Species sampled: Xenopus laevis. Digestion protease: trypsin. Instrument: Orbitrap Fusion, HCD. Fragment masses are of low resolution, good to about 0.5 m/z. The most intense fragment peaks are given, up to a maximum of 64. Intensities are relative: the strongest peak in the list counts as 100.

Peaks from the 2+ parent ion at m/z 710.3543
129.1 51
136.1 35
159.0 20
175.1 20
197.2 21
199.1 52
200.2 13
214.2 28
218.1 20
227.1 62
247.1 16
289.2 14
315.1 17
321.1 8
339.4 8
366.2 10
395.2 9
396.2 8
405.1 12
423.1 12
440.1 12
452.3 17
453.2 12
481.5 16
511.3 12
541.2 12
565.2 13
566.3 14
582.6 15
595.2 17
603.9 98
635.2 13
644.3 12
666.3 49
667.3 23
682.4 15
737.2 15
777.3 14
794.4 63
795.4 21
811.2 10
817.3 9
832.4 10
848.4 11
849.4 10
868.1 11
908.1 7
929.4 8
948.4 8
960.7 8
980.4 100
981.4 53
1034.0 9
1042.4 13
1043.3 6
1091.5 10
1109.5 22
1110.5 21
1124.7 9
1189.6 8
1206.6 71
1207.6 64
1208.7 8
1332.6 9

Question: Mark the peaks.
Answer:
175.1,y1
289.2,y3
452.3,y4
565.2,y5
666.3,y6
794.4,y7
980.4,y8
1109.5,y9
1206.6,y10
603.9,y10++
214.2,b2
440.1,b4
777.3,y7-NH3
1091.5,y9-H2O
197.2,b2-NH3
423.1,b4-NH3
737.2,b6-NH3
136.1,imm. Y
159.0,imm. W
667.3,y6 isotope
795.4,y7 isotope
981.4,y8 isotope
1207.6,y10 isotope

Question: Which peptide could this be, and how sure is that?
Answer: VNPEWQTLYGGR
Confidence in the match: high
Competing matches: none found

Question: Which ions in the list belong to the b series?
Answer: b2 and b4.